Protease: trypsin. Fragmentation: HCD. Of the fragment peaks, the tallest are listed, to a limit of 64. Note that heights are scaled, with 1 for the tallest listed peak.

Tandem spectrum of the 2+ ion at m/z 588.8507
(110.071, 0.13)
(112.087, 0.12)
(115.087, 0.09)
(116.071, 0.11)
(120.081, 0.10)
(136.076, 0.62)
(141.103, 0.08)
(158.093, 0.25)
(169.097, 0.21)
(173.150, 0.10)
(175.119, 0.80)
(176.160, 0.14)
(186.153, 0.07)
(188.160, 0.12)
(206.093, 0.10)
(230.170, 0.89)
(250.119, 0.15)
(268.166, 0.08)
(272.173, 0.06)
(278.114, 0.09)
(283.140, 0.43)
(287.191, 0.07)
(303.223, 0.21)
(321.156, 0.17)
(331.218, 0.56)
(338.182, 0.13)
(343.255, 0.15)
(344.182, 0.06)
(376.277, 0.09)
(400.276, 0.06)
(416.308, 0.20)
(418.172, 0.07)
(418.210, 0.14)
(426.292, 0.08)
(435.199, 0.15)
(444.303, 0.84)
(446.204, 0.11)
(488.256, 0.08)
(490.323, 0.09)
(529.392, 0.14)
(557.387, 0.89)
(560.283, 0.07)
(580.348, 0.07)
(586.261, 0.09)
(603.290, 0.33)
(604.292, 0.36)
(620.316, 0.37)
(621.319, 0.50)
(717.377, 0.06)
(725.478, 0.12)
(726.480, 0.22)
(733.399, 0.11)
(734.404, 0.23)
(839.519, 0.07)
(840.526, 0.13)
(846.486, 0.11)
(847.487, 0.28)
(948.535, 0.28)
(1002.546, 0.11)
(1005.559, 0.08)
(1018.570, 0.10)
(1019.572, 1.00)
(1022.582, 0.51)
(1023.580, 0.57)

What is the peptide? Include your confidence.
[+229.1629]-TIIPANYR (prob. 0.99)

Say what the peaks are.
112.087 [imm(R-NH3)], 136.076 [imm(Y)], 141.103 [int(PA-CO)], 158.093 [y1-NH3], 169.097 [int(PA)], 175.119 [y1], 230.170 [cleaved tag], 250.119 [int(NY-CO)], 278.114 [int(NY)], 283.140 [int(PAN)], 303.223 [a1], 321.156 [y2-NH3], 331.218 [b1], 338.182 [y2], 416.308 [a2], 426.292 [b2-H2O], 435.199 [y3-NH3], 444.303 [b2], 446.204 [int(PANY)], 529.392 [a3], 557.387 [b3], 603.290 [y5-NH3], 620.316 [y5], 725.478 [b5], 733.399 [y6], 839.519 [b6], 846.486 [y7]

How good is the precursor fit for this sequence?
Since the calculated m/z is 588.8506, the error works out to +0.3 ppm.